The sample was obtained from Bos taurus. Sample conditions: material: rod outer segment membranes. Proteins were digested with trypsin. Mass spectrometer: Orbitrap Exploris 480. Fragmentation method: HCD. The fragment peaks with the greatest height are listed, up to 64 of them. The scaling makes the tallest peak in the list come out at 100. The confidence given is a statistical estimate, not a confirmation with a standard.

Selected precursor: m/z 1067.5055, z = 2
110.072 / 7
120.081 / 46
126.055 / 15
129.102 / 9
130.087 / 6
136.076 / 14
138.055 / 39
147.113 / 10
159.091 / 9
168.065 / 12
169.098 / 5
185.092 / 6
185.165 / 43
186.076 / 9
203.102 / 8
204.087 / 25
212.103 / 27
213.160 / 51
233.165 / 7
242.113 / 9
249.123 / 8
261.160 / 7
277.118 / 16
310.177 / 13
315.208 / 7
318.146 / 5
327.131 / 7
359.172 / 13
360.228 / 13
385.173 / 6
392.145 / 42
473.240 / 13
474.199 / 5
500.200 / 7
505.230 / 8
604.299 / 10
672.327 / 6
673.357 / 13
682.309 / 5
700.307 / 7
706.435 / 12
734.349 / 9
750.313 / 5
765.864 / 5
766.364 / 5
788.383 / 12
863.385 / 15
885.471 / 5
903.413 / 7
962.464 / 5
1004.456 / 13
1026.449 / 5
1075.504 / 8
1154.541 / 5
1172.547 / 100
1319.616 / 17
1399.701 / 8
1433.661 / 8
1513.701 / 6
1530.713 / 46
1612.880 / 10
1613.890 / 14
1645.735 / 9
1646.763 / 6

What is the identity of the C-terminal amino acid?
Lysine (K)

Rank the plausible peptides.
- VLFEDPNFPATDDSLYYK (prob. 0.99)

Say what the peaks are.
y1 147.11
y2 310.18
y3 473.24
y5 673.36
y6 788.38
y7 903.41
y8 1004.46
y9 1075.50
y10 1172.55
y11 1319.62
y12 1433.66
y13 1530.71
y13++ 765.86
y14 1645.74
b2 213.16
b3 360.23
b5 604.30
b8 962.46
y1-H2O 129.10
y1-NH3 130.09
y10-H2O 1154.54
a2 185.17
internal PA 169.10
internal PN 212.10
internal LF-CO 233.17
internal FE-CO 249.12
internal LF 261.16
internal FE 277.12
internal YY 327.13
internal PNF 359.17
internal PATD 385.17
internal FED 392.15
internal DPNF 474.20
internal PATDD 500.20
internal LFED 505.23
imm F 120.08
imm Y 136.08
y13++ isotope 766.36